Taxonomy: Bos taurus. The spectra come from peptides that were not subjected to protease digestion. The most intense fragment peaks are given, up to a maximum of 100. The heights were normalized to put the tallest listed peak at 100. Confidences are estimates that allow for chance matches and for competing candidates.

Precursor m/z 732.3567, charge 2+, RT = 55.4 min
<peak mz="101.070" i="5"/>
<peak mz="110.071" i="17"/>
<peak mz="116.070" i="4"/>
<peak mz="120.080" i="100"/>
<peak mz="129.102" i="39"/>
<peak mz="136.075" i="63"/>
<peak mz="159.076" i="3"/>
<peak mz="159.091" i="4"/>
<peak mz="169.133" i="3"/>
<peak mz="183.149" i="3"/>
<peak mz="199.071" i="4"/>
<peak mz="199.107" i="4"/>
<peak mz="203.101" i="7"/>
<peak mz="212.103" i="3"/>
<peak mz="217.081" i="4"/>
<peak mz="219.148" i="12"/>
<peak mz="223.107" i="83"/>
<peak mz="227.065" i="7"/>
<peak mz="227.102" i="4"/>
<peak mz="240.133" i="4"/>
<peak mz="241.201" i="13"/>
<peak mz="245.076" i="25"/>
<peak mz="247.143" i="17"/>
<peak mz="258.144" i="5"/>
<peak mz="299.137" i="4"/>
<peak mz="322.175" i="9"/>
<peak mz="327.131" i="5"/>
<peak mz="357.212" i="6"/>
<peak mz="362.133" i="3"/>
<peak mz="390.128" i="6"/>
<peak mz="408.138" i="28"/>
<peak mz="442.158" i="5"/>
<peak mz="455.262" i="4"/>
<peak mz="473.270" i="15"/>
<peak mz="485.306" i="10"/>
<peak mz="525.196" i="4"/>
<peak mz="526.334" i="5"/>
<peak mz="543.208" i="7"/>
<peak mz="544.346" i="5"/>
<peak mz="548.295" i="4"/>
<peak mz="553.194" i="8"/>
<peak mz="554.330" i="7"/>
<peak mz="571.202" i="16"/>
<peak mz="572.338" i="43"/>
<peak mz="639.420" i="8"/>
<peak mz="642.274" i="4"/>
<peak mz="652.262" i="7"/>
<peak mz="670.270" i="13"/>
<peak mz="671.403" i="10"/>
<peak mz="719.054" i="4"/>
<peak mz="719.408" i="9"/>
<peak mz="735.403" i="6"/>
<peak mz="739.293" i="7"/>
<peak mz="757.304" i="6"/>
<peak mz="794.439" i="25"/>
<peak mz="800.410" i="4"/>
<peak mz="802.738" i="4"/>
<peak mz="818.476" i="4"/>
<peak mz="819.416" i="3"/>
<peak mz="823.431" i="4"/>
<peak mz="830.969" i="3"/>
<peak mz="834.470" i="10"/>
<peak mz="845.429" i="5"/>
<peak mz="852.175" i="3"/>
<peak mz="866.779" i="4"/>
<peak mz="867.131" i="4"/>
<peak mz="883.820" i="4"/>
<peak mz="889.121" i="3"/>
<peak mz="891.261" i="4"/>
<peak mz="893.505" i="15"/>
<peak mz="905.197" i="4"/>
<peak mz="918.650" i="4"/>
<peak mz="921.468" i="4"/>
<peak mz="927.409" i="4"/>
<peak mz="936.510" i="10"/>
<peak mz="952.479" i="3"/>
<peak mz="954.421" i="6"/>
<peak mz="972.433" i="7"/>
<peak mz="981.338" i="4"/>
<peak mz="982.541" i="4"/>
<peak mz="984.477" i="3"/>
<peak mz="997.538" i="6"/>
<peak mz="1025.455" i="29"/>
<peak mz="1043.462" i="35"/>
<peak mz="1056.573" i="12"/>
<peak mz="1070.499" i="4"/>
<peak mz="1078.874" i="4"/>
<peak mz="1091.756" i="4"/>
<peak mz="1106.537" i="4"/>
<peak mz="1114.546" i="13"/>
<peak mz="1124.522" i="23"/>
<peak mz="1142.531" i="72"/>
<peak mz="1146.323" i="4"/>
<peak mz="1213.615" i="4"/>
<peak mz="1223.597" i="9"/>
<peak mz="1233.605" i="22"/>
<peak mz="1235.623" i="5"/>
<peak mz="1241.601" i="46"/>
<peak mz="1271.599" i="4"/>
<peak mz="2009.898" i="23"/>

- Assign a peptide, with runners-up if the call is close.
  EDYYVSKSAVVFG, almost certain, 99%

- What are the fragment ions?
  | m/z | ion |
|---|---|
| 120.080 | F immonium |
| 223.107 | y2 |
| 1142.531 | b10 |
| 136.075 | Y immonium |
| 1241.601 | b11 |
| 1043.462 | b9 |
| 1025.455 | b9-H2O |
| 408.138 | b3 |
| 245.076 | b2 |
| 794.439 | y8 |
| 1124.522 | b10-H2O |
| 247.143 | internal VF |
| 571.202 | b4 |
| 893.505 | y9 |
| 670.270 | b5 |
| 1056.573 | y10 |
| 219.148 | internal VF-CO |
| 322.175 | y3 |
| 1223.597 | b11-H2O |
| 553.194 | b4-H2O |
| 543.208 | a4 |
| 652.262 | b5-H2O |
| 972.433 | b8 |
| 739.293 | b6-H2O |
| 227.065 | b2-H2O |
| 954.421 | b8-H2O |
| 757.304 | b6 |
| 357.212 | internal SAVV |
| 390.128 | b3-H2O |
| 327.131 | internal YY |
| 442.158 | internal DYY |
| 258.144 | internal SAV |
| 217.081 | a2 |
| 642.274 | a5 |
| 299.137 | internal YY-CO |
| 240.133 | internal SAV-H2O |
| 159.076 | internal SA |

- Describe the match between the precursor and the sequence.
  The theoretical m/z is 732.3563, which gives an error of +0.6 ppm.